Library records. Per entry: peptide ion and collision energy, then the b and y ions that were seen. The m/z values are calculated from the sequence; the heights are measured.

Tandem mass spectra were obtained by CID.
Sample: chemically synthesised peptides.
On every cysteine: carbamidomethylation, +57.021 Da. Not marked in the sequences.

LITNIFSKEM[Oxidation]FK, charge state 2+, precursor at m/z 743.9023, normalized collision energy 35
227.175;4 = b2,
294.181;5 = y2,
328.223;3 = b3,
393.197;1 = y6^2+,
441.217;10 = y3,
442.266;18 = b4,
459.276;1 = b8^2+,
466.731;2 = y7^2+,
523.273;4 = y8^2+,
555.350;18 = b5,
570.259;18 = y4,
580.294;18 = y9^2+,
597.315;5 = b10^2+,
630.818;84 = y10^2+,
670.850;4 = b11^2+,
687.360;14 = y11^2+,
698.354;16 = y5,
785.386;36 = y6,
789.451;3 = b7,
917.545;6 = b8,
932.455;100 = y7,
1045.539;18 = y8,
1046.588;21 = b9,
1159.582;13 = y9,
1193.623;6 = b10,
1260.629;26 = y10,
1340.692;7 = b11,
1373.713;1 = y11

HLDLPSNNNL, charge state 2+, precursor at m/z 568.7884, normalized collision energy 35
246.145;3 = y2,
251.150;1 = b2,
332.177;4 = b6^2+,
360.188;2 = y3,
366.177;3 = b3,
389.198;1 = b7^2+,
446.220;9 = b8^2+,
474.231;3 = y4,
479.261;43 = b4,
503.241;100 = b9^2+,
561.263;18 = y5,
576.314;2 = b5,
658.315;24 = y6,
663.346;2 = b6,
771.400;4 = y7,
777.389;6 = b7,
891.432;8 = b8,
1005.475;8 = b9

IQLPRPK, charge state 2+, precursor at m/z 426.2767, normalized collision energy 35
147.113;2 = y1,
242.150;68 = b2,
244.166;3 = y2,
249.163;1 = y4^2+,
305.705;2 = y5^2+,
353.224;1 = b6^2+,
355.234;27 = b3,
369.735;15 = y6^2+,
400.267;2 = y3,
452.287;1 = b4,
497.319;86 = y4,
608.388;4 = b5,
610.404;100 = y5,
705.441;5 = b6,
738.462;4 = y6

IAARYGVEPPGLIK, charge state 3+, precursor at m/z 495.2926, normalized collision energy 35
147.113;2 = y1,
185.128;14 = b2,
187.144;2 = y3^2+,
206.637;1 = b4^2+,
256.166;1 = b3,
260.197;6 = y2,
264.181;3 = y5^2+,
288.169;2 = b5^2+,
312.708;40 = y6^2+,
316.679;2 = b6^2+,
366.214;13 = b7^2+,
373.281;4 = y3,
377.229;3 = y7^2+,
412.267;4 = b4,
426.763;3 = y8^2+,
430.302;7 = y4,
430.735;65 = b8^2+,
455.274;3 = y9^2+,
479.261;9 = b9^2+,
527.355;12 = y5,
556.298;2 = b11^2+,
575.330;3 = b5,
612.840;6 = b12^2+,
614.856;5 = y11^2+,
624.408;72 = y6,
632.352;8 = b6,
650.375;100 = y12^2+,
669.382;4 = b13^2+,
685.893;54 = y13^2+,
731.420;18 = b7,
753.451;15 = y7,
852.519;1 = y8,
860.462;17 = b8,
909.540;1 = y9,
957.515;1 = b9,
1072.604;1 = y10,
1111.589;1 = b11,
1224.674;1 = b12

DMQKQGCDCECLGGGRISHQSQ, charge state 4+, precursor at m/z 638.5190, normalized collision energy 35
234.108;1 = y2,
247.075;6 = b2,
250.117;1 = y4^2+,
252.118;1 = b4^2+,
285.819;1 = y7^3+,
316.147;2 = b5^2+,
323.834;1 = y9^3+,
342.841;1 = y10^3+,
344.658;2 = b6^2+,
350.175;1 = y6^2+,
362.167;2 = y3,
375.133;5 = b3,
380.535;1 = y11^3+,
424.673;3 = b7^2+,
428.225;1 = y7^2+,
433.879;4 = y12^3+,
456.736;2 = y8^2+,
482.187;4 = b8^2+,
485.247;5 = y9^2+,
499.226;4 = y4,
503.228;4 = b4,
513.757;38 = y10^2+,
530.237;11 = y14^3+,
562.202;5 = b9^2+,
568.579;11 = y15^3+,
570.299;12 = y11^2+,
586.258;7 = y5,
618.245;12 = b16^3+,
621.923;18 = y16^3+,
626.723;27 = b10^2+,
631.287;3 = b5,
640.930;1 = y17^3+,
650.315;27 = y12^2+,
655.939;2 = b17^3+,
683.616;22 = y18^3+,
684.950;6 = b18^3+,
688.308;4 = b6,
699.342;4 = y6,
706.739;9 = b11^2+,
714.836;29 = y13^2+,
730.636;7 = b19^3+,
763.281;37 = b12^2+,
769.000;100 = y20^3+,
773.323;7 = b20^3+,
791.791;3 = b13^2+,
794.851;19 = y14^2+,
802.333;10 = b21^3+,
812.681;4 = y21^3+,
820.302;4 = b14^2+,
848.339;4 = b7,
852.365;23 = y15^2+,
855.443;3 = y7,
912.465;1 = y8,
932.380;2 = y16^2+,
960.891;3 = y17^2+,
963.366;4 = b8,
969.486;1 = y9,
983.405;1 = b17^2+,
1024.920;2 = y18^2+,
1026.508;1 = y10,
1026.921;1 = b18^2+,
1095.451;1 = b19^2+,
1123.396;1 = b9,
1139.592;1 = y11,
1159.480;1 = b20^2+,
1202.996;1 = b21^2+,
1252.439;1 = b10,
1412.470;1 = b11

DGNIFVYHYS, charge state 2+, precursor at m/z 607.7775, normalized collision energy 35
173.056;1 = b2,
269.113;7 = y2,
287.099;18 = b3,
400.183;21 = b4,
406.172;12 = y3,
408.190;1 = y6^2+,
473.725;1 = b8^2+,
521.753;2 = y8^2+,
547.251;13 = b5,
555.256;7 = b9^2+,
569.235;37 = y4,
646.320;17 = b6,
668.304;30 = y5,
809.383;6 = b7,
815.372;100 = y6,
928.456;8 = y7,
946.442;7 = b8,
1109.505;2 = b9

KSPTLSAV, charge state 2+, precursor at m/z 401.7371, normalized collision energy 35
118.086;10 = y1,
189.123;13 = y2,
216.134;6 = b2,
264.163;1 = b5^2+,
276.155;20 = y3,
307.679;1 = b6^2+,
313.187;1 = b3,
343.198;24 = b7^2+,
389.239;5 = y4,
414.235;4 = b4,
490.287;2 = y5,
527.319;30 = b5,
587.340;11 = y6,
614.351;25 = b6,
674.372;1 = y7,
685.388;100 = b7

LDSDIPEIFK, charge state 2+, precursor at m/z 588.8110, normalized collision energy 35
229.118;15 = b2,
294.181;6 = y2,
316.150;5 = b3,
317.184;1 = y5^2+,
373.726;1 = y6^2+,
407.265;3 = y3,
431.177;14 = b4,
431.239;14 = y7^2+,
474.755;6 = y8^2+,
532.269;3 = y9^2+,
536.308;2 = y4,
544.261;40 = b5,
633.361;100 = y5,
641.314;1 = b6,
746.445;17 = y6,
770.357;1 = b7,
861.472;9 = y7,
883.441;4 = b8,
948.504;53 = y8,
1030.509;3 = b9,
1063.531;7 = y9

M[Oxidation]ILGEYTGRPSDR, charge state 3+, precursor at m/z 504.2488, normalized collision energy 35
175.119;2 = y1,
189.093;1 = y3^2+,
237.619;1 = y4^2+,
261.127;15 = b2,
290.146;1 = y2,
315.670;1 = y5^2+,
344.180;2 = y6^2+,
374.211;21 = b3,
377.178;1 = y3,
394.704;3 = y7^2+,
431.232;1 = b4,
474.231;4 = y4,
476.236;25 = y8^2+,
519.258;1 = b9^2+,
540.757;4 = y9^2+,
560.275;2 = b5,
569.268;71 = y10^2+,
611.300;2 = b11^2+,
625.810;100 = y11^2+,
630.332;2 = y5,
668.814;2 = b12^2+,
682.352;10 = y12^2+,
687.353;7 = y6,
723.338;1 = b6,
788.401;1 = y7,
824.386;1 = b7,
881.407;1 = b8,
1037.508;1 = b9

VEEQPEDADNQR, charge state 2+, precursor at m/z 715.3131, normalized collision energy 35
229.118;6 = b2,
303.178;1 = y2,
358.161;6 = b3,
417.220;6 = y3,
424.181;1 = y7^2+,
472.707;10 = y8^2+,
486.219;22 = b4,
532.247;7 = y4,
536.736;4 = y9^2+,
583.272;2 = b5,
601.258;12 = y10^2+,
603.284;9 = y5,
665.779;2 = y11^2+,
718.311;1 = y6,
827.342;3 = b7,
847.354;2 = y7,
898.379;4 = b8,
944.407;100 = y8,
1013.406;3 = b9,
1072.465;6 = y9,
1127.449;1 = b10,
1201.508;4 = y10,
1255.507;1 = b11,
1330.551;1 = y11

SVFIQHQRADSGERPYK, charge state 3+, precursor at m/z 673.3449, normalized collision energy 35
204.118;1 = y3^2+,
282.169;2 = y4^2+,
310.176;1 = y2,
334.176;11 = b3,
375.201;1 = y6^2+,
407.229;4 = y3,
418.717;9 = y7^2+,
447.260;6 = b4,
476.230;1 = y8^2+,
498.772;12 = b8^2+,
534.291;5 = b9^2+,
563.330;6 = y4,
575.319;5 = b5,
589.799;16 = y10^2+,
591.804;31 = b10^2+,
635.320;6 = b11^2+,
653.829;36 = y11^2+,
663.831;71 = b12^2+,
692.373;1 = y5,
712.378;7 = b6,
722.358;57 = y12^2+,
728.352;8 = b13^2+,
749.394;6 = y6,
786.387;38 = y13^2+,
806.403;10 = b14^2+,
836.426;24 = y7,
840.436;5 = b7,
842.929;28 = y14^2+,
916.464;100 = y15^2+,
936.461;11 = b16^2+,
951.453;3 = y8,
965.998;1 = y16^2+,
996.537;4 = b8,
1022.490;4 = y9,
1067.574;1 = b9,
1178.591;1 = y10,
1182.601;3 = b10,
1269.633;1 = b11,
1571.767;1 = y13

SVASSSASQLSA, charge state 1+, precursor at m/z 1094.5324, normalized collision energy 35
345.177;1 = b4,
418.230;1 = y4,
432.209;1 = b5,
505.262;3 = y5,
519.241;1 = b6,
576.299;2 = y6,
590.278;6 = b7,
663.331;6 = y7,
677.310;5 = b8,
750.363;5 = y8,
805.369;23 = b9,
837.395;10 = y9,
908.432;15 = y10,
918.453;100 = b10,
1005.485;41 = b11,
1007.500;1 = y11